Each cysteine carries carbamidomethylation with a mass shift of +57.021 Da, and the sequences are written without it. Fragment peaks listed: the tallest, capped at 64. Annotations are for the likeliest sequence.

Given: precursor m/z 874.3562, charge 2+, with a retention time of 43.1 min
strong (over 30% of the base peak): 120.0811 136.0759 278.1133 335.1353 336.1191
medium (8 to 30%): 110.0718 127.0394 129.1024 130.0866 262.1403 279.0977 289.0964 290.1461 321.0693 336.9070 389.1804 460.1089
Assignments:
* 262.1403 = y2
* 278.1133 = b2
* 335.1353 = b3
* 129.1024 = y1-H2O
* 130.0866 = y1-NH3
* 289.0964 = int(CQ)
* 321.0693 = int(CC)
* 120.0811 = immonium F
* 136.0759 = immonium Y
Matches:
#1 YNGVFQECCQAEDK (prob. 60%)
Precursor neutral mass: 1746.698 Da

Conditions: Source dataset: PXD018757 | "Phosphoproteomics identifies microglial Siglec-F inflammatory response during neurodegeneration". The sample derives from Mus musculus. Recorded for this sample: method: TMT labelled, phosphopeptide enrichment, LC-MS/MS. Proteins were proteolysed with trypsin. Fragmentation mode: HCD.